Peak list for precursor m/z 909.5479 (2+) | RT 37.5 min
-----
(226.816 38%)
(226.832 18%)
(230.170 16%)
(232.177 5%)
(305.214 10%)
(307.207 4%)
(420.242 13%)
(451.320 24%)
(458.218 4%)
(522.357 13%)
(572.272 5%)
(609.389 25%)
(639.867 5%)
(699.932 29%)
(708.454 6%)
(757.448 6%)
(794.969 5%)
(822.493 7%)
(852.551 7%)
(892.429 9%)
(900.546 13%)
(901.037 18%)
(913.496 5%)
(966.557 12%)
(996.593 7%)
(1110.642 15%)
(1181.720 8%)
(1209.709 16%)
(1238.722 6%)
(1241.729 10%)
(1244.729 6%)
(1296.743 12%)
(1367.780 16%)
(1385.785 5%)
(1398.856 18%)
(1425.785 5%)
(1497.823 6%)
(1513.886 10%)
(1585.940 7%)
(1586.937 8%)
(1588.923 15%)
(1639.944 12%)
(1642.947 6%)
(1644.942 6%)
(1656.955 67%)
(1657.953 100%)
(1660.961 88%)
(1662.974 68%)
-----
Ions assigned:
451.320 → y1 +K[TMTpro]
522.357 → y2 +A
609.389 → y3 +S
708.454 → y4 +V
822.493 → y5 +N
966.557 → y7 +GS
1398.856 → y8 +K[TMTpro]
699.932 → y8^2
420.242 → b1 +[TMTpro]-D
852.551 → b2 +K[TMTpro]
996.593 → b4 +GS
1110.642 → b5 +N
1209.709 → b6 +V
1296.743 → b7 +S
1367.780 → b8 +A
639.867 → b7-H2O^2
1181.720 → a6
900.546 → precursor-H2O^2
901.037 → precursor-NH3^2
305.214 → tag ion
First choice: [TMTpro]-DK[TMTpro]GSNVSAK[TMTpro] (very strong)
Mods: a TMTpro tag on the N-terminus, a TMTpro tag on K2 and a TMTpro tag on K9; Share of listed intensity explained: 34%; Bond coverage: 7 of 8; Source protein: Transcription termination/antitermination protein NusA (nusA, Q6MMS7); Protein positions: 435-443; Residues the ladder does not order: G3-S4

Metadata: Sample source (organism): Bdellovibrio bacteriovorus HD100. Conditions of this sample: strain: HD100 and K-12 MG1655; material: cell pellet; genotype: wild type; medium: Ca/HEPES buffer. Protein digestion was performed with trypsin. Measurements were performed with Orbitrap Fusion Lumos as the instrument.